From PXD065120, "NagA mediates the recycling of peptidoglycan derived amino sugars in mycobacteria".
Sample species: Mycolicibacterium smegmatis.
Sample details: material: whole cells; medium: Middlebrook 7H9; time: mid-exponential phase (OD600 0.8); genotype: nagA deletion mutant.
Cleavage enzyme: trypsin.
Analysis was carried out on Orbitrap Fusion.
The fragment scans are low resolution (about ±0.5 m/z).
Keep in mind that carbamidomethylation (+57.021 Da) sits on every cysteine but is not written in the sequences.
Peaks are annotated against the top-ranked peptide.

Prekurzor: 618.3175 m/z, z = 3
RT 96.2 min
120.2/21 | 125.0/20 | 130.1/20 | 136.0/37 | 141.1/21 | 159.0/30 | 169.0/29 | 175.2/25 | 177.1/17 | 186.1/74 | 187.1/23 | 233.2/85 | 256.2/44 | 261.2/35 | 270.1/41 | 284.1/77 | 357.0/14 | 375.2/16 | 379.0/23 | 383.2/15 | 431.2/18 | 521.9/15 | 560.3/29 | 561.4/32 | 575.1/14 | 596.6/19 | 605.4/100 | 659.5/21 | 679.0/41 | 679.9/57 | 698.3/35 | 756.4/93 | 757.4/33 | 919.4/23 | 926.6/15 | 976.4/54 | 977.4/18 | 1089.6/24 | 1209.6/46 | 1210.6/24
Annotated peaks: 175.2 -> y1+, 560.3 -> y4+, 659.5 -> y5+, 756.4 -> y6+, 379.0 -> y6++, 919.4 -> y7+, 976.4 -> y8+, 1089.6 -> y9+, 679.9 -> y12++, 261.2 -> b2+, 233.2 -> a2+, 120.2 -> immonium F, 136.0 -> immonium Y, 757.4 -> y6+ isotope, 977.4 -> y8+ isotope
Suggested sequence: LFFSPGDLGYPVFHTR
Assignment confidence: confident, 99%
Chemical formula: C90H125N21O22 | Matched intensity: 42% | Observed mass: 1851.931 Da | Residues whose order the peaks leave open: L1-F2, F3-S4, P5-D7, F13-T15